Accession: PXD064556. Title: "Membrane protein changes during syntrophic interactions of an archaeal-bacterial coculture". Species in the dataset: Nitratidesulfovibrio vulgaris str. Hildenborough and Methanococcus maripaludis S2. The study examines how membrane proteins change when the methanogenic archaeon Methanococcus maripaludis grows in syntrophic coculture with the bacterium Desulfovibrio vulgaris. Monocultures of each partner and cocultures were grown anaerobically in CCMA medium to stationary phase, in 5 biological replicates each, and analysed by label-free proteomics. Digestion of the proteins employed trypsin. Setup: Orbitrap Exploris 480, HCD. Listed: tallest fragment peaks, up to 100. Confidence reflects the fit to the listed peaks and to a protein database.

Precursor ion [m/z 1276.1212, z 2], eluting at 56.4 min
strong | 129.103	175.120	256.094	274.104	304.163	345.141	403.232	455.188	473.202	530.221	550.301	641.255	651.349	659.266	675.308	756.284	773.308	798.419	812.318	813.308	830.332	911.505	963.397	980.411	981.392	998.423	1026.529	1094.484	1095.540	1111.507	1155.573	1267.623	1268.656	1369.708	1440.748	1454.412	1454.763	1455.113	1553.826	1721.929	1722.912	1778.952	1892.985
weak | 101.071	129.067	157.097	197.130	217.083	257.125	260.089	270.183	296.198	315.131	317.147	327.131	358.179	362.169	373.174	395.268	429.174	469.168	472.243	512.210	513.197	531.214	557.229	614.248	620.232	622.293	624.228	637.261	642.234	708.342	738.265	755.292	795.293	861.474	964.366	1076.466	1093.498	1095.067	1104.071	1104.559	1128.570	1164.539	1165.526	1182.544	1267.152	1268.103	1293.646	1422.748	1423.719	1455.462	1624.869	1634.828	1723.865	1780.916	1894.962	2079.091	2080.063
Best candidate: DTGAQGENGPALATLEDLFTFVER
Posterior probability: 0.99
PTMs: none
Formula: C111H171N29O40
Precursor mass error: +1.6 ppm
Matched intensity: 76%
Backbone bonds with an ion: 22 of 23
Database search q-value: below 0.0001
Protein match: Acetyl-coenzyme A carboxylase carboxyl transferase subunits beta/alpha (DVU_2225, Q729X2)
Protein positions: 43-66
Protein's organism: Nitratidesulfovibrio vulgaris
Observed mass: 2550.228 Da
Residues whose order the peaks leave open: D1-T2
Peak identities: 175.120 is y1 +R | 304.163 is y2 +E | 403.232 is y3 +V | 550.301 is y4 +F | 651.349 is y5 +T | 798.419 is y6 +F | 911.505 is y7 +L | 1026.529 is y8 +D | 1155.573 is y9 +E | 1268.656 is y10 +L | 1369.708 is y11 +T | 1440.748 is y12 +A | 1553.826 is y13 +L | 1624.869 is y14 +A | 1721.929 is y15 +P | 1778.952 is y16 +G | 1892.985 is y17 +N | 217.083 is b2 +DT | 274.104 is b3 +G | 345.141 is b4 +A | 473.202 is b5 +Q | 530.221 is b6 +G | 659.266 is b7 +E | 773.308 is b8 +N | 830.332 is b9 +G | 998.423 is b11 +PA | 1111.507 is b12 +L | 1182.544 is b13 +A | 1423.719 is y12-NH3 | 1095.540 is y20-NH3++ | 256.094 is b3-H2O | 327.131 is b4-H2O | 455.188 is b5-H2O | 512.210 is b6-H2O | 513.197 is b6-NH3 | 641.255 is b7-H2O | 642.234 is b7-NH3 | 755.292 is b8-H2O | 756.284 is b8-NH3 | 812.318 is b9-H2O | 813.308 is b9-NH3 | 980.411 is b11-H2O | 981.392 is b11-NH3 | 1093.498 is b12-H2O | 1094.484 is b12-NH3 | 1164.539 is b13-H2O | 1165.526 is b13-NH3 | 317.147 is a4 | 1267.623 is parent-NH3++ | 129.067 is GA internal | 257.125 is GAQ internal | 315.131 is QGE internal | 429.174 is QGEN internal | 101.071 is imm(Q)